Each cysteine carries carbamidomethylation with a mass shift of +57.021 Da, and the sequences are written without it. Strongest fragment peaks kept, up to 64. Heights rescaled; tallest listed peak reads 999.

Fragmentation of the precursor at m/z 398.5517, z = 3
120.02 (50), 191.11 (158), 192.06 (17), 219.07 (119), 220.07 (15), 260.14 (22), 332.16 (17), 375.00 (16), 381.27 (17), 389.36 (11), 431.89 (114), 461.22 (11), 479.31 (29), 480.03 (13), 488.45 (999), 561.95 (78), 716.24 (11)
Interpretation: AFLTKEDELK (99%)
PTMs: none
Elemental formula: C54H88N12O18
Precursor mass error: -0.6 ppm
Intensity explained: 92%
Cleavages seen: 4 of 9
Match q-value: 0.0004
Observed mass: 1192.633 Da
Order not fixed by the main ion series: T4-E8, L9-K10
Assigned peaks: y2 +LK at 260.14 | y7++ at 431.89 | y8++ +L at 488.45 | y9++ +F at 561.95 | b2 +AF at 219.07 | y8-H2O++ at 479.31 | a2 at 191.11 | immonium F at 120.02

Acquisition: Experimental condition: run type: standard; material: synthetic tryptic peptide pool. Setup: Orbitrap Fusion ETD, CID. Fragment tolerance: 0.5 m/z. Origin: chemical peptide synthesis.